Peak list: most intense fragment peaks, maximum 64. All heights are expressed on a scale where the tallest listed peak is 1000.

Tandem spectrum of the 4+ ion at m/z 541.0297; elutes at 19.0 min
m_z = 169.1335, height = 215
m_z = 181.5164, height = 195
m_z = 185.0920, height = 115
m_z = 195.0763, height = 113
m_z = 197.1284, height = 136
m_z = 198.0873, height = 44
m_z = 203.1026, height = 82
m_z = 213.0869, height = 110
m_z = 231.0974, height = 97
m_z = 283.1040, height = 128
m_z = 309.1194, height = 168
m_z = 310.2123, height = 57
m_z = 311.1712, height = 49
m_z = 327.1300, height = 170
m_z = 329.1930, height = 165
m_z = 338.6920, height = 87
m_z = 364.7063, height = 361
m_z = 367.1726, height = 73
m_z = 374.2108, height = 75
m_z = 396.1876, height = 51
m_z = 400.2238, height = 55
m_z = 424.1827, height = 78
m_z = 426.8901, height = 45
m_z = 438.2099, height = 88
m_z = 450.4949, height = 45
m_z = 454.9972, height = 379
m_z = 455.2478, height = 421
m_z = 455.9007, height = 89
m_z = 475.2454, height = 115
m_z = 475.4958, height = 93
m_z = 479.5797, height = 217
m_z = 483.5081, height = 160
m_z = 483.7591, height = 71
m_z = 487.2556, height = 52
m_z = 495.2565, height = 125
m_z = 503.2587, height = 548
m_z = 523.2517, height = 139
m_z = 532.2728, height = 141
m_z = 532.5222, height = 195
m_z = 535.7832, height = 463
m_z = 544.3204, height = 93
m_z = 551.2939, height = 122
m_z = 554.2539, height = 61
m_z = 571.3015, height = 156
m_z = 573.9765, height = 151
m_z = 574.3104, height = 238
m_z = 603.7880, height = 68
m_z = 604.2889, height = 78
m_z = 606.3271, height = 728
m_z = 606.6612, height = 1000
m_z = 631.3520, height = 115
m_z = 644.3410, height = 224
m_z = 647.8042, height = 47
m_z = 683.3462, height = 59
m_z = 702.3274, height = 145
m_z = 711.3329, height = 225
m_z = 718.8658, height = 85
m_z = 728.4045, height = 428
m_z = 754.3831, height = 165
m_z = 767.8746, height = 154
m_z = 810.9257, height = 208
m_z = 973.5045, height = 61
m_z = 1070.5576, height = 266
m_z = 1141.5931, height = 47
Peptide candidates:
#1 ETNPVLAASHAPSSAPSSKPGR, very high, 99%
Theoretical neutral mass: 2160.0923 Da
Bonds covered: 16 of 21
From protein: AAA+ ATPase domain-containing protein (CHLRE_02g107050v5, A0A2K3E2P7)
Order not fixed by the main ion series: E1-T2, S18-K19, P20-R22
Assigned peaks: 169.1335: internal PV-CO, 185.0920: internal PS, 197.1284: internal PV, 203.1026: a2, 213.0869: b2-H2O, 231.0974: b2, 310.2123: internal PVL, 311.1712: internal NPV, 327.1300: b3-H2O, 329.1930: y3, 364.7063: y7++, 367.1726: internal AASH, 400.2238: y8++, 424.1827: b4-H2O, 426.8901: y13+++, 454.9972: y19++++, 455.2478: y19++++ isotope, 455.9007: y14+++, 479.5797: y15+++, 483.5081: y20++++, 483.7591: y20++++ isotope, 487.2556: y10++, 503.2587: y16+++, 523.2517: b5-H2O, 535.7832: y11++, 544.3204: y5, 571.3015: y12++, 573.9765: y18+++, 574.3104: y18+++ isotope, 606.3271: y19+++, 606.6612: y19+++ isotope, 631.3520: y6, 644.3410: y20+++, 683.3462: y14++, 718.8658: y15++, 728.4045: y7, 754.3831: y16++, 810.9257: y17++, 973.5045: y10, 1070.5576: y11, 1141.5931: y12

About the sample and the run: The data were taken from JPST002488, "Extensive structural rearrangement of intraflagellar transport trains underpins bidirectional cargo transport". Species: Chlamydomonas reinhardtii. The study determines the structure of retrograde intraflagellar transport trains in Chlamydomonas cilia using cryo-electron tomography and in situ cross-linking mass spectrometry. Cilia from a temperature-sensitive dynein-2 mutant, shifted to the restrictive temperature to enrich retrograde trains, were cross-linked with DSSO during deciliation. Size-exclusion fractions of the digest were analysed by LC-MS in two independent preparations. Enzyme: trypsin. What were the spectra measured on? Orbitrap Eclipse.